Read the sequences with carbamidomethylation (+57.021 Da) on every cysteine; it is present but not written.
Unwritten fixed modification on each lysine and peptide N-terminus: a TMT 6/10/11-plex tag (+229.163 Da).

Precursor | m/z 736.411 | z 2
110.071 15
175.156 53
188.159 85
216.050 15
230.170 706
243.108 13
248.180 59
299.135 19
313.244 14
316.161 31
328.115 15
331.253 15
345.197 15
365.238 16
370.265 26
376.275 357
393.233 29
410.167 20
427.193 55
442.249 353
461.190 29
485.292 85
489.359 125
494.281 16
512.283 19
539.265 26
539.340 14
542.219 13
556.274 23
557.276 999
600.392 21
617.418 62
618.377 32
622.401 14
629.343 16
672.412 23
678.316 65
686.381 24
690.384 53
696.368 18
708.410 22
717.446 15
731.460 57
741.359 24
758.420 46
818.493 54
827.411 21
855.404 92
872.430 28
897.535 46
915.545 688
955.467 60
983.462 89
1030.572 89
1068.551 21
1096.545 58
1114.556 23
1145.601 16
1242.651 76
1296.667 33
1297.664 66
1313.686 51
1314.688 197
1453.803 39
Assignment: PDDPSNQIK
ID confidence: 0.99
Other possibilities: none
Calculated monoisotopic mass: 1470.8084 Da
Intensity explained: 74%
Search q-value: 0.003
Protein's organism: Mus musculus
Peak labels:
230.170 → whole tag
243.108 → int(NQ)
299.135 → int(PSN)
328.115 → int(DDP)
376.275 → y1
427.193 → int(PSNQ)
442.249 → b2
489.359 → y2
539.265 → b3-H2O
557.276 → b3
600.392 → y3-NH3
617.418 → y3
731.460 → y4
741.359 → b5
818.493 → y5
827.411 → a6
855.404 → b6
897.535 → y6-H2O
915.545 → y6
955.467 → a7
983.462 → b7
1030.572 → y7
1068.551 → a8
1096.545 → b8
1145.601 → y8

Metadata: The specimen is from Mus musculus. Experimental condition: strain: C57BL/6J; genotype: wild type. Digested with trypsin. Instrument used: Orbitrap Fusion Lumos.